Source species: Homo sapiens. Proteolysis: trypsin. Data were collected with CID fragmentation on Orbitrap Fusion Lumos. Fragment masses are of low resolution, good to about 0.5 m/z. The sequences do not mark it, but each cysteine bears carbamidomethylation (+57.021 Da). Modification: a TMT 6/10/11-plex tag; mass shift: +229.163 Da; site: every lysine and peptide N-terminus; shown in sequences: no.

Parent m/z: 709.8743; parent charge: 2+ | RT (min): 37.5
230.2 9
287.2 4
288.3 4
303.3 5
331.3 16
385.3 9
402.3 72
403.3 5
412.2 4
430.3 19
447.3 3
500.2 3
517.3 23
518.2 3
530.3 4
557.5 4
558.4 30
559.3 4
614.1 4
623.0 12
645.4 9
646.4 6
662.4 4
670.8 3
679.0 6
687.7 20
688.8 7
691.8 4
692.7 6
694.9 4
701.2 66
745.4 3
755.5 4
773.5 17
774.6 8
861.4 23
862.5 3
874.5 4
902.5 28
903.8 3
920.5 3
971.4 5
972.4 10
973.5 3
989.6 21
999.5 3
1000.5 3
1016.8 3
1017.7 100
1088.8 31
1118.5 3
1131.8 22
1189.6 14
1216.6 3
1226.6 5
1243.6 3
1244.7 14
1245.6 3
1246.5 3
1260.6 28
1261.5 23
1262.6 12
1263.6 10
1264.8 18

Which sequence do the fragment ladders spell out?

The precursor at m/z 709.8743 with charge 2+ has a neutral mass of 1417.734 Da.

y series (read from the C-terminus; start 19.018, water plus a proton):
y2 288.3: +269.3 = a gap (could be L/I + R, in either order)
y4 517.3: +229.0 = a gap (could be D + N, or Q + T, in either order)
y ion 861.4: +344.1 = a stretch that the mass alone does not identify
y ion 989.6: +128.2 = Q
y ion 1088.8: +99.2 = V
How far from the last y ion to MH+? 329.9 = T with the terminal +229.16

The b-ion series, read from the N-terminus, with a start of 1.007 (one proton):
b1 331.3: +330.3 = T with the terminal +229.16
b2 430.3: +99.0 = V
b3 558.4: +128.1 = Q
b4 645.4: +87.0 = S
b5 773.5: +128.1 = Q
b6 902.5: +129.0 = E
b7 1017.7: +115.2 = D
b9 1244.7: +227.0 = a gap (could be A + R, or L/I + N, or Q + V, in either order)
Last b ion to MH+ minus water: 156.0 = R

Between the cleavages of b 1017.7 and y 288.3, by the precursor mass: 113.7 = N
Between the cleavages of b 1244.7 and y 288.3, by the precursor mass: 113.3 = L/I

The peptide matched here is TVQSQEDNLR; its mass is calculated as 1417.736 Da. The ladders do not distinguish L from I.

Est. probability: 99%
Peaks accounted for: 288.3: y2+, 517.3: y4+, 861.4: y7+, 989.6: y8+, 1088.8: y9+, 331.3: b1+, 430.3: b2+, 558.4: b3+, 645.4: b4+, 773.5: b5+, 902.5: b6+, 1017.7: b7+, 1244.7: b9+, 385.3: y3-NH3+, 500.2: y4-NH3+, 971.4: y8-H2O+, 412.2: b2-H2O+, 755.5: b5-H2O+, 999.5: b7-H2O+, 1226.6: b9-H2O+, 303.3: a1+, 530.3: a3+, 874.5: a6+, 402.3: y3+ or a2+, 701.2: p-H2O++, 518.2: y4+ M+1, 559.3: b3+ M+1, 862.5: y7+ M+1, 1245.6: b9+ M+1